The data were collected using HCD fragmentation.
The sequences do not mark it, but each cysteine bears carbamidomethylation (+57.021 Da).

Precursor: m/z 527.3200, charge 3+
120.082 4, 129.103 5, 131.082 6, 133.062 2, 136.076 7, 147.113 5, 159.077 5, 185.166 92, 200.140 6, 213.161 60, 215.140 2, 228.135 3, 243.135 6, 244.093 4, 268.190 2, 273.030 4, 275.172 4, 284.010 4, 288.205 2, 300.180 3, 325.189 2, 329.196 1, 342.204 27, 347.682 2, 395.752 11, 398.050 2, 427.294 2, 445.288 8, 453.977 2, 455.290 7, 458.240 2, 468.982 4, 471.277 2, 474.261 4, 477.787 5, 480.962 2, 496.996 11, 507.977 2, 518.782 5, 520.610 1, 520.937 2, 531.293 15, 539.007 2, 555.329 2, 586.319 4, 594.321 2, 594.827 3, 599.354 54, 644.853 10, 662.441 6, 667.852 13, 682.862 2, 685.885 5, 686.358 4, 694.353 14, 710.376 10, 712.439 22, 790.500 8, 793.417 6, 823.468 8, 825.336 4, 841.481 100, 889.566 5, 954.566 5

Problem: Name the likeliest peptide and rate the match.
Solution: IERKVIELPNIQK
Posterior probability: 0.90

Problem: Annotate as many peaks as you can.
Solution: 841.481 y7, 599.354 y5, 342.204 int VIE, 712.439 y6, 823.468 y7-H2O, 455.290 int VIEL, 243.135 b2, 954.566 y8, 147.113 y1, 477.787 y8 2+, 129.103 y1-H2O, 275.172 y2, 300.180 y5 2+, 215.140 a2, 325.189 int LPN

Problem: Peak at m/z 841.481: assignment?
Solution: At m/z 841.481: y7, corresponding to the last 7 residues (ELPNIQK), charge 1+.